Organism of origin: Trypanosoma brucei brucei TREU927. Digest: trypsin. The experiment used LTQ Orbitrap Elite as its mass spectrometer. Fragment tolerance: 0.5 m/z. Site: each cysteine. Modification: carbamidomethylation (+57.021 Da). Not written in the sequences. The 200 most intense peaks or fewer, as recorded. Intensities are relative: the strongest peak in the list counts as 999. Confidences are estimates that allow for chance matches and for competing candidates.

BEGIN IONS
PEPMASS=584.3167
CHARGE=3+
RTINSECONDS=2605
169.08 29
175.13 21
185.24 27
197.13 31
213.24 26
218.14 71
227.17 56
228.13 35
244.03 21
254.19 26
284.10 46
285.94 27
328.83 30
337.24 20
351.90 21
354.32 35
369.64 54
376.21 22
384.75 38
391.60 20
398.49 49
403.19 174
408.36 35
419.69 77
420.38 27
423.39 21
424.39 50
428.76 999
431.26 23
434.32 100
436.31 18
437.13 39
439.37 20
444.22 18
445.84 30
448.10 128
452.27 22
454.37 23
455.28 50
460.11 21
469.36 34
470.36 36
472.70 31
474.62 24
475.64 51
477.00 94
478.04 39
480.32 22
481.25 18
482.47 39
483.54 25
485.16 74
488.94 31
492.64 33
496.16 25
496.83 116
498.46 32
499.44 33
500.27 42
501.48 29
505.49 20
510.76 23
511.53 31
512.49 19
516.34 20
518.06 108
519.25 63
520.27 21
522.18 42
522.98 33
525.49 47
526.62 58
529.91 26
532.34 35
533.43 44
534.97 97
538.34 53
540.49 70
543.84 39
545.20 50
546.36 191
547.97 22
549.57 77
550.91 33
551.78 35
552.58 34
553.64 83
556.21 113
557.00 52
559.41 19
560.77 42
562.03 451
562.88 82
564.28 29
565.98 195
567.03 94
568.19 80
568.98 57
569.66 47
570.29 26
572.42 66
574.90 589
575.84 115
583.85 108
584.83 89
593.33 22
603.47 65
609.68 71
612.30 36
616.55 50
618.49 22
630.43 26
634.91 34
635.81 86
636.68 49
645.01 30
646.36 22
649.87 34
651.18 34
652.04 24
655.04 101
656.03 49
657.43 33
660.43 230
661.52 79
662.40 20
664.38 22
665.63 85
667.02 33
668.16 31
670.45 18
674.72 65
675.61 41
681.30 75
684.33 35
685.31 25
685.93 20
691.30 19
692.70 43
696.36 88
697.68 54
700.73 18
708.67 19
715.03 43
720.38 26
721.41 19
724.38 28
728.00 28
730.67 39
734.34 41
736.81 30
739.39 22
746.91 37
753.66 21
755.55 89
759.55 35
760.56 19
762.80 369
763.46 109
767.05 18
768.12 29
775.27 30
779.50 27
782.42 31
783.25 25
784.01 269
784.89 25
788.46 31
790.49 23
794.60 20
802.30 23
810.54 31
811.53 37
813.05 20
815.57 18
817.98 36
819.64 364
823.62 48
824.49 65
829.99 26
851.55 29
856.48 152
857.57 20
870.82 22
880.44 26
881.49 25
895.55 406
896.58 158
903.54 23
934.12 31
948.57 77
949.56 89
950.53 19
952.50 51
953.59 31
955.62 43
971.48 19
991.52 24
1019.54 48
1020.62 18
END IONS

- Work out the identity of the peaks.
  {"403.19": "y3", "660.43": "y6", "856.48": "y8", "428.76": "y8²⁺", "955.62": "y9", "534.97": "y10²⁺", "762.80": "y14²⁺", "819.64": "y15²⁺", "431.26": "b4", "895.55": "b8", "496.83": "b9²⁺", "574.90": "b11²⁺", "565.98": "b11-H2O²⁺", "546.36": "b5 or b10²⁺", "661.52": "y6 isotope", "857.57": "y8 isotope", "896.58": "b8 isotope"}

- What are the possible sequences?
  ILGM[Oxidation]DHLVPVGSLPMR [confident]